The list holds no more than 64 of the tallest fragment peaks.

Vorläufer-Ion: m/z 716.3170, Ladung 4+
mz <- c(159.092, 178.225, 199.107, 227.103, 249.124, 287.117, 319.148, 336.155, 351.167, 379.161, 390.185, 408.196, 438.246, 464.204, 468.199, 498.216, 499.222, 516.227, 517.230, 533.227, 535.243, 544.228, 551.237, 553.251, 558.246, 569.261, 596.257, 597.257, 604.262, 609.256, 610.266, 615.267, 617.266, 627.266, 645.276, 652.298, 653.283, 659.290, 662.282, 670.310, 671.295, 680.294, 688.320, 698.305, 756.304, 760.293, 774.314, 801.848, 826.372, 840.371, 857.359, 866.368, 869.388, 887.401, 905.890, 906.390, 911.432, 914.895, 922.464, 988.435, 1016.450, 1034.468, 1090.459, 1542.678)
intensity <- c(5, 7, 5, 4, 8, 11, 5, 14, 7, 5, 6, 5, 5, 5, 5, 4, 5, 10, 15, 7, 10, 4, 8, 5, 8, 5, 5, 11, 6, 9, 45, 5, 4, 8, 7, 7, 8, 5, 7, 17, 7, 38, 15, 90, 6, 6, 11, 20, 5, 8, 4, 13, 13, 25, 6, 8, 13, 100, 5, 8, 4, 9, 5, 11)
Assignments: 287.117 = y2 +HM, 760.293 = y6, 801.848 = y13^2, 866.368 = y14^2 +E, 914.895 = y15^2 +P, 610.266 = y15^3, 988.435 = y16^2 +F, 659.290 = y16^3, 516.227 = b4, 645.276 = b5 +E, 774.314 = b6 +E, 887.401 = b7 +L, 1034.468 = b8 +F, 857.359 = y14-18^2, 905.890 = y15-18^2, 906.390 = y15-17^2, 498.216 = b4-18, 627.266 = b5-18, 756.304 = b6-18, 869.388 = b7-18, 1016.450 = b8-18, 199.107 = int(PE-28), 227.103 = int(PE)
Peptide call: EKEEEELFPESERPEMLSEQEHM [high]
Mods: none | Chemical formula: C120H184N30O47S2 | Precursor error: +0.6 ppm | Share of listed intensity explained: 44% | Bond coverage: 9 of 22 | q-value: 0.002 | Source protein: Poly(U)-binding-splicing factor PUF60 (Puf60, Q3UEB3) | Organism: Mus musculus

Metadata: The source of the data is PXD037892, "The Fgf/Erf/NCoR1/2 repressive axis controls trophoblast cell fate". Species: Mus musculus. Experimental condition: strain: TSGFP trophoblast stem cell line; material: trophoblast stem cells; genotype: Tbl1x-3xFlag overexpression; treatment: PD0325901; dose: 3 µM; extract: anti-FLAG co-immunoprecipitation of nuclear extract, on-bead digest; method: Orbitrap Fusion Lumos. Protein digestion was performed with trypsin. Fragment ions were generated by HCD.